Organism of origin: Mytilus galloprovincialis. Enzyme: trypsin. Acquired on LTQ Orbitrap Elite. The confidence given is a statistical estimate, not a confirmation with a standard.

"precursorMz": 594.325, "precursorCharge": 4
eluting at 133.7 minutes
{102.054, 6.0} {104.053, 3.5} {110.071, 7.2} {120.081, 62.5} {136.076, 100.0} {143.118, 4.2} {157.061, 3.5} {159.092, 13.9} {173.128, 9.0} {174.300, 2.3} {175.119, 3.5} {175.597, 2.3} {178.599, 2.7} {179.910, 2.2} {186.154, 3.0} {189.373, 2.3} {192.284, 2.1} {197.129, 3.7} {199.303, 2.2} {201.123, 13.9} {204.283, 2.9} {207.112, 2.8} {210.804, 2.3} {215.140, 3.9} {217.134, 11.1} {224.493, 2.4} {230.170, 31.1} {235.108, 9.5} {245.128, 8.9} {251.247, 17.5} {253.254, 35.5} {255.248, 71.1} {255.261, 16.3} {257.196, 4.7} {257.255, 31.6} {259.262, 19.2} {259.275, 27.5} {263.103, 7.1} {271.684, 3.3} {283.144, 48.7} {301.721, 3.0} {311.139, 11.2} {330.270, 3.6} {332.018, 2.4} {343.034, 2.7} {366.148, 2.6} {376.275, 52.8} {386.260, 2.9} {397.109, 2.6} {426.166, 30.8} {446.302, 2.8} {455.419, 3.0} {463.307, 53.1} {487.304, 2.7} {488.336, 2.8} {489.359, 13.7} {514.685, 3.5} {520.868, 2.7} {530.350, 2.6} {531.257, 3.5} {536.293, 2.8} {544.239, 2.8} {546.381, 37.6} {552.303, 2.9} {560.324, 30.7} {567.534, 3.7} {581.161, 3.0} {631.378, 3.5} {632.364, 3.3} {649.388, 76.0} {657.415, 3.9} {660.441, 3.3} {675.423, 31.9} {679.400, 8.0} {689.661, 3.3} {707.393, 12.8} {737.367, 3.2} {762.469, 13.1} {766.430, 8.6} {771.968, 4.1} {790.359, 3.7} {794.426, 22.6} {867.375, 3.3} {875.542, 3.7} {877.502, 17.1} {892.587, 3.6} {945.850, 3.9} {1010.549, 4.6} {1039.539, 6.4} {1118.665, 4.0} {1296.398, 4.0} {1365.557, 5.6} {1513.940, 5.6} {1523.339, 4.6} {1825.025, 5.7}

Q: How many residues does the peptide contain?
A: 18 residues in total.

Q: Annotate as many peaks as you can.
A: [(102.054, "imm E"), (104.053, "imm M"), (120.081, "imm F"), (230.170, "tag ion"), (366.148, "FMS internal"), (376.275, "y(1)"), (489.359, "y(2)"), (546.381, "y(3)"), (560.324, "b(3)"), (657.415, "y(4)-H2O"), (675.423, "y(4)"), (679.400, "a(4)"), (707.393, "b(4)"), (766.430, "a(5)"), (794.426, "b(5)"), (875.542, "y(6)"), (1118.665, "y(9)")]

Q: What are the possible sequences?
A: SK(tmt)DFSPFMSSGVTVEGIK(tmt) (confidence 0.99)

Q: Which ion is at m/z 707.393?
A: The peak at m/z 707.393 is b(4): the first 4 residues (SKDF), charge 1+.

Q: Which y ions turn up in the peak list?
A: y1, y2, y3, y4, y6 and y9.

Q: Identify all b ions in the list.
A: b3, b4 and b5.